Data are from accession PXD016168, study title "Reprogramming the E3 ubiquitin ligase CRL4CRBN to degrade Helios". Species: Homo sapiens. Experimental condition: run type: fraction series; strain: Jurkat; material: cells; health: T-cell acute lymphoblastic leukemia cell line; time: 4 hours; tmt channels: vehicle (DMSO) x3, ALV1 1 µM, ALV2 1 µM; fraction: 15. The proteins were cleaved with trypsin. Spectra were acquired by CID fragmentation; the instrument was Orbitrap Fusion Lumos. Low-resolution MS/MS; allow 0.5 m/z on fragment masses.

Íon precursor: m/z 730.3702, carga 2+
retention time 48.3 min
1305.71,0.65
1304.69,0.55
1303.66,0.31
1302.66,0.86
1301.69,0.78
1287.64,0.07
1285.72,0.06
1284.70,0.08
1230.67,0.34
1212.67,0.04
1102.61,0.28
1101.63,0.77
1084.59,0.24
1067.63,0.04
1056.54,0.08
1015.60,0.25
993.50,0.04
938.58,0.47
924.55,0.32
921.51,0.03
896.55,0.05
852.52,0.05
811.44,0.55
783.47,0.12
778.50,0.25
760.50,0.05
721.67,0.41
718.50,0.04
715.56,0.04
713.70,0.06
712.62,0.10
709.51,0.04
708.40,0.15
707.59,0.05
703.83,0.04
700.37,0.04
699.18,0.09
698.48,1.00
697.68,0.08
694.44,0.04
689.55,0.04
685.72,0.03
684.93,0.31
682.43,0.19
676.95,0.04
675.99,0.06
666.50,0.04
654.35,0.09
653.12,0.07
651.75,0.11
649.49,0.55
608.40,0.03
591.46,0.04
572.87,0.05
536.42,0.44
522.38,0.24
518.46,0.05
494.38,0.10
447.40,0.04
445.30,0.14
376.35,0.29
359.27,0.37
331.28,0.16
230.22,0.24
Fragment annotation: 376.35 y1 +K(+229.16) | 536.42 y2 +C(+57.02) | 649.49 y3 +L | 778.50 y4 +E | 938.58 y5 +C(+57.02) | 1101.63 y6 +Y | 359.27 b1 +(+229.16)-E | 522.38 b2 +Y | 682.43 b3 +C(+57.02) | 811.44 b4 +E | 924.55 b5 +L | 1084.59 b6 +C(+57.02) | 518.46 y2-H2O | 760.50 y4-H2O | 921.51 y5-NH3 | 331.28 a1 | 494.38 a2 | 654.35 a3 | 783.47 a4 | 896.55 a5 | 1056.54 a6 | 721.67 parent-H2O++ | 1102.61 y6 M+1
Best match: (+229.16)-EYC(+57.02)ELC(+57.02)K(+229.16) (confidence 0.99)
PTMs: a TMT 6/10/11-plex tag on the N-terminus, carbamidomethylation on C3, carbamidomethylation on C6 and a TMT 6/10/11-plex tag on K7 | Elemental formula: C57[13C]8H104N12[15N]2O19S2 | Precursor mass error: +0.4 ppm | Share of listed intensity explained: 46% | From protein: E3 ubiquitin-protein ligase MARCHF6 (MARCHF6, O60337) | Taxon: Homo sapiens | Neutral mass: 1458.726 Da